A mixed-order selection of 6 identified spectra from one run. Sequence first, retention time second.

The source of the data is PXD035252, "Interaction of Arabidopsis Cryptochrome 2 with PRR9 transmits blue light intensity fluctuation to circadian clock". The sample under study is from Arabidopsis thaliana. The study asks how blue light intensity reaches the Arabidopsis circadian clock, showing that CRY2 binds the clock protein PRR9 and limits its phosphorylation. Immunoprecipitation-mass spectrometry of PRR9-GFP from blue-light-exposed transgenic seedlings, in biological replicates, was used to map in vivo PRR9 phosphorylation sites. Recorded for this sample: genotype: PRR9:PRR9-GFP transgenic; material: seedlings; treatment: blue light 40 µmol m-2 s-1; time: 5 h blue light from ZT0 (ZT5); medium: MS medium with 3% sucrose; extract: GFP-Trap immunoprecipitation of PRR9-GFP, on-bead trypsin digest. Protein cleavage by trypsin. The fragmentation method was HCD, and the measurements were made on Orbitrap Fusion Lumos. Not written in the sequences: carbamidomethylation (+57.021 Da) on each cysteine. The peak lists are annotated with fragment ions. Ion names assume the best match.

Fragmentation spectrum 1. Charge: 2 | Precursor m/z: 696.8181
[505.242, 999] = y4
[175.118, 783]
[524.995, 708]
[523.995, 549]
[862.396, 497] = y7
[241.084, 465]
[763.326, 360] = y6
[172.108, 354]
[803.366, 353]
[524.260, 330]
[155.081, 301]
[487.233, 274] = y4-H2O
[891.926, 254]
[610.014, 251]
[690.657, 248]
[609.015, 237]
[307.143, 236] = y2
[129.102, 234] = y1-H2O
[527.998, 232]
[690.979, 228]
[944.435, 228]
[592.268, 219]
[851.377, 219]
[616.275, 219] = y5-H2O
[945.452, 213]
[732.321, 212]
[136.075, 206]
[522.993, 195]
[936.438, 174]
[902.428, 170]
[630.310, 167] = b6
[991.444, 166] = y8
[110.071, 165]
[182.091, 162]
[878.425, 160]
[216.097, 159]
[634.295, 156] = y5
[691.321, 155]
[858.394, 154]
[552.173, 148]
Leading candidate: VSNTEVEEPTCK
Estimated confidence: confident
Retention time: 24.6 min

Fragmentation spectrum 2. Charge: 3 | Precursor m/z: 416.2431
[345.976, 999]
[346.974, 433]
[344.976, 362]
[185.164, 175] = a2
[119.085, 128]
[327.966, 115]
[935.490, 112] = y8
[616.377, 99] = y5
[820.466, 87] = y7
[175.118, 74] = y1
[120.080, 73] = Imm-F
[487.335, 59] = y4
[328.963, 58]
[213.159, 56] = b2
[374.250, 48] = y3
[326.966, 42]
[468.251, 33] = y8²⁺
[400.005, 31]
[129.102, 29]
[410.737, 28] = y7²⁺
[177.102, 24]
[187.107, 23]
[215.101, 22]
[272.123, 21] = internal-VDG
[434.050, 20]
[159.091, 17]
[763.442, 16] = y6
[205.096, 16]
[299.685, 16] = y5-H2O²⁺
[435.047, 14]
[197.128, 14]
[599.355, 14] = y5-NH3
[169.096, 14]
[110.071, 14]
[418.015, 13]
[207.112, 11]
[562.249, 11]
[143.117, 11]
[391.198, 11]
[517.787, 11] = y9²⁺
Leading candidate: VLVDGFEIAKR
Estimated confidence: confident
Retention time: 67.1 min

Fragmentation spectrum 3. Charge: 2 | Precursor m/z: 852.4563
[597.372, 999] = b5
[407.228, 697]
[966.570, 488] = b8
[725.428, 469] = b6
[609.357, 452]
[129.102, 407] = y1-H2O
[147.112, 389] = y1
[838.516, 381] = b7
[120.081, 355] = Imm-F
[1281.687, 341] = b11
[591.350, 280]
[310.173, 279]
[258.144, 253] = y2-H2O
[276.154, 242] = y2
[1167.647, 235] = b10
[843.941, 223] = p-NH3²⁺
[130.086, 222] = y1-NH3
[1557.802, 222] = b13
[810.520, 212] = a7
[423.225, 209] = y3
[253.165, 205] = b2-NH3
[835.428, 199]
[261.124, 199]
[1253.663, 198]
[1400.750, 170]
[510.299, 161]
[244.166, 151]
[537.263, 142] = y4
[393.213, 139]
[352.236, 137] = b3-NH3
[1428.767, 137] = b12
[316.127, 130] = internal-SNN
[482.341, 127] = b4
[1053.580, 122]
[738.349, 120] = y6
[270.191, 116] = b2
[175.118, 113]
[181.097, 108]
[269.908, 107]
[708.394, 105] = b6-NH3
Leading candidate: LRVIDQIQSNNFEK
Estimated confidence: confident
Retention time: 63.7 min

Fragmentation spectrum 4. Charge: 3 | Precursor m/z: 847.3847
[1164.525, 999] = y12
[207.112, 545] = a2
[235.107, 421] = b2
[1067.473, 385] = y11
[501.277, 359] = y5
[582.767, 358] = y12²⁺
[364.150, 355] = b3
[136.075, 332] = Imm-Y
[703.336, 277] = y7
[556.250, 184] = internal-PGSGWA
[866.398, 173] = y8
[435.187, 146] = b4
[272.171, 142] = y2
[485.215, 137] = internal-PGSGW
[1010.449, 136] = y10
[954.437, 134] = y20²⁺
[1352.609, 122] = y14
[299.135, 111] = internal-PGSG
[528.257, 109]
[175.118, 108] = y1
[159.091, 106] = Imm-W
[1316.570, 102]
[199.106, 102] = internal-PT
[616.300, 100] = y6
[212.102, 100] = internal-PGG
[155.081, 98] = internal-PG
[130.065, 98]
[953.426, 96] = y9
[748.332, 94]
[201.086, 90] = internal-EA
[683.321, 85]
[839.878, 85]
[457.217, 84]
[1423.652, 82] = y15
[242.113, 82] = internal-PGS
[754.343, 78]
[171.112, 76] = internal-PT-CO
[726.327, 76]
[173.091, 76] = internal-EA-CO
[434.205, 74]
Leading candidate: AYEAPTPGSGWASTPGGSYSDAGTPR
Estimated confidence: confident
Retention time: 66.9 min

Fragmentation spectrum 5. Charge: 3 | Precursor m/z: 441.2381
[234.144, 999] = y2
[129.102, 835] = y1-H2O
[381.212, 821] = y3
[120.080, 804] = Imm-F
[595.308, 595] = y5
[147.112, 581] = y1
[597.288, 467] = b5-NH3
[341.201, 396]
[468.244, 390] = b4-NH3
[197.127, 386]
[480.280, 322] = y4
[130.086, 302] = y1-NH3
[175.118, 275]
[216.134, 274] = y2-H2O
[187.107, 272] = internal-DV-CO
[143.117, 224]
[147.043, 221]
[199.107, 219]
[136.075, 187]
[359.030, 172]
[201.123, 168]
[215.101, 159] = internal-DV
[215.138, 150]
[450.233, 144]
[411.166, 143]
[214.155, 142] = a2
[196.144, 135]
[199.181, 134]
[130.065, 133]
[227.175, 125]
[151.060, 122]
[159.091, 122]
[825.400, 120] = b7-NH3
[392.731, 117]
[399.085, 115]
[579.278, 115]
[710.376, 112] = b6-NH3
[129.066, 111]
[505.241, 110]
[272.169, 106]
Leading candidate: QIKDELDVFSK
Estimated confidence: confident
Retention time: 69.1 min

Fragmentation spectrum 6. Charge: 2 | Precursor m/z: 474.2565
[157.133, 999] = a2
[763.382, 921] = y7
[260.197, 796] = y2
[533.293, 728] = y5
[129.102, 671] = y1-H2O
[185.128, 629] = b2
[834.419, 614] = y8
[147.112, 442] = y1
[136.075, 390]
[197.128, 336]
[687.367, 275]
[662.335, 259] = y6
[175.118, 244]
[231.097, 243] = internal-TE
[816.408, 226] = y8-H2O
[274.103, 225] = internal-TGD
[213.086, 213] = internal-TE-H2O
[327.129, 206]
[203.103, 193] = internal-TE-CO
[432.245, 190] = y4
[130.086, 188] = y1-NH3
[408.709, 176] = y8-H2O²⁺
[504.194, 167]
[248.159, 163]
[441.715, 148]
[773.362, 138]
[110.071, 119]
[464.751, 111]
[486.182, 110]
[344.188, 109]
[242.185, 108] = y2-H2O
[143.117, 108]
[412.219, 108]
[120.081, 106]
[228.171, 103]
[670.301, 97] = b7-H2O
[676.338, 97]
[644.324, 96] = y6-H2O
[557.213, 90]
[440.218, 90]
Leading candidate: LATETGDLK
Estimated confidence: confident
Retention time: 27.8 min